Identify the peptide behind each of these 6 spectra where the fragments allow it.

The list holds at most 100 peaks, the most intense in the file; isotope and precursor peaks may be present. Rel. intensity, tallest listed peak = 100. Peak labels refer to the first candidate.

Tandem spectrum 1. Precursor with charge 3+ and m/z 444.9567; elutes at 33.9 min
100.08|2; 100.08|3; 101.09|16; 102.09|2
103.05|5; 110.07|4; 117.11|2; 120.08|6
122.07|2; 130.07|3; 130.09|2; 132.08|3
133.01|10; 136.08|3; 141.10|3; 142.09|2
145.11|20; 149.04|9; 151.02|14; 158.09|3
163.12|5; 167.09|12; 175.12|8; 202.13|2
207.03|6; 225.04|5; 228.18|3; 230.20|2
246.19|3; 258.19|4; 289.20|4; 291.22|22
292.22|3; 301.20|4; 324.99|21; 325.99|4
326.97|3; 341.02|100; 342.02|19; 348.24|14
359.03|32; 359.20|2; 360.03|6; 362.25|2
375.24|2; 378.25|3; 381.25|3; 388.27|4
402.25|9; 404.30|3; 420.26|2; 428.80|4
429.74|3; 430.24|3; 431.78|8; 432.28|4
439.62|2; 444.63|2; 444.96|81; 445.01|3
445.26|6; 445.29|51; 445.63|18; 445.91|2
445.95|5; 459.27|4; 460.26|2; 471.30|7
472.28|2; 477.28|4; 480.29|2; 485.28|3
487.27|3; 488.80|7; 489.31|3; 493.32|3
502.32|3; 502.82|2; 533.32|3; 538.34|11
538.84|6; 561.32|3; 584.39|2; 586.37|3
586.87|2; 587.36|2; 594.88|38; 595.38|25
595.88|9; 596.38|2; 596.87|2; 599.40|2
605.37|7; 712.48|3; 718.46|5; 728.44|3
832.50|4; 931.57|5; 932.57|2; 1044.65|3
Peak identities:
mz,ion
291.22,y1
477.28,y2
375.24,y3^2
431.78,y4^2
488.80,y5^2
538.34,y6^2
258.19,b1
471.30,b3
584.39,b4
428.80,b5^2
459.27,y2-18
480.29,y5-17^2
230.20,a1
444.96,precursor^3
145.11,whole tag
117.11,reporter ion
292.22,y1 isotope
432.28,y4^2 isotope
445.29,precursor^3 isotope
445.63,precursor^3 2nd isotope
489.31,y5^2 isotope
538.84,y6^2 isotope
Candidate: (itraq4)-IVNLK(itraq4)E(cam)K(itraq4)
Chance of being right: 40%

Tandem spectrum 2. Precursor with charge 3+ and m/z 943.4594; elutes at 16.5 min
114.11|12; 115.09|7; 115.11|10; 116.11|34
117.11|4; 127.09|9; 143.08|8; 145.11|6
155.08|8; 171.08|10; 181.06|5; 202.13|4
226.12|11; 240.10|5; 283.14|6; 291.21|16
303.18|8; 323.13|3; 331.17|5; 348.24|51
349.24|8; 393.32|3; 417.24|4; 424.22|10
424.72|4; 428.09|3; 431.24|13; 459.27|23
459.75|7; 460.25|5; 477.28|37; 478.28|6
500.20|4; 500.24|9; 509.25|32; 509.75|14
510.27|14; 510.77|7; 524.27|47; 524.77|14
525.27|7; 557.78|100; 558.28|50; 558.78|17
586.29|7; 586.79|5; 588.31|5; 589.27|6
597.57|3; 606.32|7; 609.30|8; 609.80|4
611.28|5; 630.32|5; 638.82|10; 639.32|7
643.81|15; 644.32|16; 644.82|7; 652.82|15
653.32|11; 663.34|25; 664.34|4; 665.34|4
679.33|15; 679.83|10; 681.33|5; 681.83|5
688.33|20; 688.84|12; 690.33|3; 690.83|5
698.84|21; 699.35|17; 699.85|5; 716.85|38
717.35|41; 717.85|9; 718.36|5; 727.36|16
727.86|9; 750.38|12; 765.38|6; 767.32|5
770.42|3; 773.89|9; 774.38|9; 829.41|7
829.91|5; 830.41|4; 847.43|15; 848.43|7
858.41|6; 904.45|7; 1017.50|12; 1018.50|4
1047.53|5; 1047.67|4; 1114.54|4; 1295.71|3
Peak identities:
mz,ion
291.21,y1
348.24,y2
477.28,y3
606.32,y4
663.34,y5
750.38,y6
847.43,y7
424.22,y7^2
904.45,y8
1017.50,y9
509.25,y9^2
1114.54,y10
557.78,y10^2
586.29,y11^2
698.84,y13^2
727.36,y14^2
202.13,b1
331.17,b2
589.27,b5
431.24,b6^2
459.75,b7^2
1047.53,b8
524.27,b8^2
609.30,b10^2
652.82,b11^2
688.33,b12^2
716.85,b13^2
765.38,b14^2
829.41,b15^2
459.27,y3-18
588.31,y4-18
500.24,y9-18^2
690.33,y13-17^2
643.81,b11-18^2
679.33,b12-18^2
303.18,a2
127.09,GP-28 internal
143.08,P(ox)G-28 internal
155.08,GP internal
171.08,P(ox)G internal
226.12,PQ internal
283.14,GPQ internal
500.20,PSGEE internal
145.11,whole tag
114.11,reporter ion
115.11,reporter ion
116.11,reporter ion
117.11,reporter ion
349.24,y2 isotope
424.72,y7^2 isotope
460.25,b7^2 isotope
478.28,y3 isotope
509.75,y9^2 isotope
524.77,b8^2 isotope
525.27,b8^2 2nd isotope
558.28,y10^2 isotope
558.78,y10^2 2nd isotope
586.79,y11^2 isotope
644.32,b11-18^2 isotope
644.82,b11-18^2 2nd isotope
653.32,b11^2 isotope
664.34,y5 isotope
679.83,b12-18^2 isotope
688.84,b12^2 isotope
690.83,y13-17^2 isotope
699.35,y13^2 isotope
699.85,y13^2 2nd isotope
717.35,b13^2 isotope
717.85,b13^2 2nd isotope
727.86,y14^2 isotope
829.91,b15^2 isotope
830.41,b15^2 2nd isotope
848.43,y7 isotope
1018.50,y9 isotope
Candidate: (itraq4)-GESGNK(itraq4)GEP(ox)GSAGPQGPP(ox)GPSGEEGK(itraq4)
Chance of being right: 90%
Error: -0.8 ppm

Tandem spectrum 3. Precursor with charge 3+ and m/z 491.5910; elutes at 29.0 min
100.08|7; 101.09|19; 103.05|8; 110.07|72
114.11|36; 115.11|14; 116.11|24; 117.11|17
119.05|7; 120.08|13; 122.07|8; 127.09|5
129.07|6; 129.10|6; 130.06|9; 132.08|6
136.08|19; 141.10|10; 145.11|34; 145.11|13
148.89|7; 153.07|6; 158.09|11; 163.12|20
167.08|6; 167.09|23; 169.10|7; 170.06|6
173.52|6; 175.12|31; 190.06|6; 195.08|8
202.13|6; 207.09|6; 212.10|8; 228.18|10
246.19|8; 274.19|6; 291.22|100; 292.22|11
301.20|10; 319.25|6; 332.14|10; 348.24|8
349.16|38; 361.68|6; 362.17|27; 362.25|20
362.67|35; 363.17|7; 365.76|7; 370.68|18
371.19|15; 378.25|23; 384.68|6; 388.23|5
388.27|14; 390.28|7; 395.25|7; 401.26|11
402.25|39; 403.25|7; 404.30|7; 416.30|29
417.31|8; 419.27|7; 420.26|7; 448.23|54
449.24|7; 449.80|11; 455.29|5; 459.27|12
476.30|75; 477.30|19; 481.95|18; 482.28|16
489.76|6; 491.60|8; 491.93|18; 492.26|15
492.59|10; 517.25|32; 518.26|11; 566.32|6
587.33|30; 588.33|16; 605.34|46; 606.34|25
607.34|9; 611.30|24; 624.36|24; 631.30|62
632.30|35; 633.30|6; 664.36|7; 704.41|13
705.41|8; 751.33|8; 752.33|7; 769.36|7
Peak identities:
mz,ion
291.22,y1
419.27,y2
476.30,y3
605.34,y4
704.41,y5
202.13,b1
517.25,b3
631.30,b4
384.68,b5^2
274.19,y1-17
401.26,y2-18
402.25,y2-17
459.27,y3-17
587.33,y4-18
751.33,b5-17
110.07,imm. H
145.11,whole tag
114.11,reporter ion
115.11,reporter ion
116.11,reporter ion
117.11,reporter ion
292.22,y1 isotope
403.25,y2-17 isotope
477.30,y3 isotope
518.26,b3 isotope
588.33,y4-18 isotope
606.34,y4 isotope
607.34,y4 2nd isotope
632.30,b4 isotope
633.30,b4 2nd isotope
705.41,y5 isotope
752.33,b5-17 isotope
Candidate: (itraq4)-GWENHVEGQK(itraq4) via the M+1 peak
Chance of being right: 99%

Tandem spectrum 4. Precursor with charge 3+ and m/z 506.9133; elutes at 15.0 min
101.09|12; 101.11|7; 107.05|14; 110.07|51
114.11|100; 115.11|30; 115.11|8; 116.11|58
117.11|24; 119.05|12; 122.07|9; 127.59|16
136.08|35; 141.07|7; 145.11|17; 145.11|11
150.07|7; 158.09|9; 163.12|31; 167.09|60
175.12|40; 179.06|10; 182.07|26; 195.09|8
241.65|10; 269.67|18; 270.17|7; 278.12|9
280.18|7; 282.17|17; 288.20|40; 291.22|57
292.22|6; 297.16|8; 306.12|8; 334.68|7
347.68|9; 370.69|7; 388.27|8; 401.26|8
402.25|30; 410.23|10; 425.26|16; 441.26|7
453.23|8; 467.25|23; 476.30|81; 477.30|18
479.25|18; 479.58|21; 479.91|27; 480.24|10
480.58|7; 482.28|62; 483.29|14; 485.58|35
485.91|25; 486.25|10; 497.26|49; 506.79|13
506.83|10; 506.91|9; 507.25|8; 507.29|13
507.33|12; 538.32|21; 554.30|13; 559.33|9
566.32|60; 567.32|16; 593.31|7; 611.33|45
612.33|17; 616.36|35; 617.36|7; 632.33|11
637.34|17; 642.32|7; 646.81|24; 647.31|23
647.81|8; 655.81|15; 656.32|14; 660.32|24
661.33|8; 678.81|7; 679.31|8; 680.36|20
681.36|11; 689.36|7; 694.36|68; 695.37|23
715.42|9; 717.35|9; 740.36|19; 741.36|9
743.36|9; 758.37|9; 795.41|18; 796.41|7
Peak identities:
mz,ion
175.12,y1
288.20,y2
482.28,y3
241.65,y3^2
611.33,y4
758.37,y5
282.17,b1
497.26,b3
660.32,b4
158.09,y1-17
593.31,y4-18
297.16,y4-18^2
694.36,y5-64
795.41,y6-64
479.25,b3-18
642.32,b4-18
743.36,b5-18
632.33,a4
485.58,precursor-64^3
506.91,precursor^3
110.07,imm. H
136.08,imm. Y
145.11,whole tag
114.11,reporter ion
115.11,reporter ion
115.11,reporter ion
116.11,reporter ion
117.11,reporter ion
483.29,y3 isotope
485.91,precursor-64^3 isotope
486.25,precursor-64^3 2nd isotope
507.25,precursor^3 isotope
612.33,y4 isotope
661.33,b4 isotope
695.37,y5-64 isotope
796.41,y6-64 isotope
Candidate: (itraq4)-HTNYTM(ox)EH(cam)IR
Chance of being right: 70%

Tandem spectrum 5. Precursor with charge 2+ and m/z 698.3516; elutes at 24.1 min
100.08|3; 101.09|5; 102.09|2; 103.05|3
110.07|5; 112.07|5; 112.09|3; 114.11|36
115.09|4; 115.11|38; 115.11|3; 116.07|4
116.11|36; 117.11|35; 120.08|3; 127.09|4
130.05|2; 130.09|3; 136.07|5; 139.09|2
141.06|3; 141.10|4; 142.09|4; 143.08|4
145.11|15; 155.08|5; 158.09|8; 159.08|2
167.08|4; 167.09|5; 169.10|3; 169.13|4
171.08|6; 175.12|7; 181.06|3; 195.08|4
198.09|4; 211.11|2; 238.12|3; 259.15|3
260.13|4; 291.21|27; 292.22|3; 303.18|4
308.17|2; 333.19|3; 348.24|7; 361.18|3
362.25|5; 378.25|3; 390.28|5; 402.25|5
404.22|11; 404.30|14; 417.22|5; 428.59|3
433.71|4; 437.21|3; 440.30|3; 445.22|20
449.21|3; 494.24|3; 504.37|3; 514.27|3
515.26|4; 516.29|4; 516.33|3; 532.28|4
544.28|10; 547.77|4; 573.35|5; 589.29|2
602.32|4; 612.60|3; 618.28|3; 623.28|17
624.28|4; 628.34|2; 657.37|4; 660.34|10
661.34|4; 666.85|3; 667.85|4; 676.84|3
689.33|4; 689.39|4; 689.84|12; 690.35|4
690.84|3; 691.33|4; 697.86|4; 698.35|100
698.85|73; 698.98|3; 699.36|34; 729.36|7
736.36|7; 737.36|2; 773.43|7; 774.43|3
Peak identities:
mz,ion
175.12,y1
303.18,y3
404.22,y4
532.28,y5
660.34,y6
773.43,y7
308.17,b1
494.24,b2
623.28,b3
736.36,b4
158.09,y1-17
514.27,y5-18
515.26,y5-17
689.33,precursor-18^2
689.84,precursor-17^2
698.35,precursor^2
112.09,imm. R-17
136.07,imm. Y
145.11,whole tag
114.11,reporter ion
115.11,reporter ion
115.11,reporter ion
116.11,reporter ion
117.11,reporter ion
624.28,b3 isotope
661.34,y6 isotope
690.35,precursor-17^2 isotope
698.85,precursor^2 isotope
699.36,precursor^2 2nd isotope
737.36,b4 isotope
Candidate: (itraq4)-YE(cam)ELQQTAGR
Chance of being right: 40%
Not ruled out: (itraq4)-YEE(cam)LQQTAGR (confidence 35%)
The fragments leave the site open.

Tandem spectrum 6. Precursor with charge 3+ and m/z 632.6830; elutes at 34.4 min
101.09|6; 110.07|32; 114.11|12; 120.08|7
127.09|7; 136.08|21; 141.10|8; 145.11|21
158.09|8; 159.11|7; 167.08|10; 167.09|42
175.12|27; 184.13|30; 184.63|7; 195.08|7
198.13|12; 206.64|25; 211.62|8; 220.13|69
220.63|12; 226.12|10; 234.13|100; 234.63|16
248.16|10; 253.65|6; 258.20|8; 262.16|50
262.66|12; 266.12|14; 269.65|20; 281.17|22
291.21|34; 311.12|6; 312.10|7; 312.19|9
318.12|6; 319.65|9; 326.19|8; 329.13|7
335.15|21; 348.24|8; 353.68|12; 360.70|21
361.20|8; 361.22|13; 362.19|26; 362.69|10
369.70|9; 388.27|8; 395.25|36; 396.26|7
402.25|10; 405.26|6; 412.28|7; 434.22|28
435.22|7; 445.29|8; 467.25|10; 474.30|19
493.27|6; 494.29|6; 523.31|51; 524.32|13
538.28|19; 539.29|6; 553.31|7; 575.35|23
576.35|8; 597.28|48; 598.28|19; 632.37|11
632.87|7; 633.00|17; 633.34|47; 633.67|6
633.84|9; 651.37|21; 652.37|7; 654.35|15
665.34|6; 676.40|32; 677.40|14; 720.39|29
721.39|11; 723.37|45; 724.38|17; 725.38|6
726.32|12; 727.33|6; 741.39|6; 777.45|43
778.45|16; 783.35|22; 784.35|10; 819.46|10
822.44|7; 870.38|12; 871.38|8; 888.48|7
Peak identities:
mz,ion
175.12,y1
361.22,y3
474.30,y4
575.35,y5
676.40,y6
777.45,y7
467.25,b2
234.13,b2^2
538.28,b3
269.65,b3^2
651.37,b4
326.19,b4^2
369.70,b5^2
158.09,y1-17
888.48,y8-17
493.27,y9-17^2
720.39,b5-18
360.70,b5-18^2
819.46,b6-18
110.07,imm. H
145.11,whole tag
114.11,reporter ion
234.63,b2^2 isotope
361.20,b5-18^2 isotope
539.29,b3 isotope
576.35,y5 isotope
652.37,b4 isotope
677.40,y6 isotope
721.39,b5-18 isotope
778.45,y7 isotope
Candidate: (itraq4)-QH(cam)ALSVGPQTTTLSVR
Chance of being right: 75%

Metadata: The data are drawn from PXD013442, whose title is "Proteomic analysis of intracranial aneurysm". The origin of the sample is Homo sapiens. Conditions of this sample: material: brain vessel tissue; groups in itraq mix: control and three intracranial aneurysm subgroups (pooled). Protease for the digest: trypsin. Mass spectrometer: LTQ Orbitrap. Fragmentation method: HCD.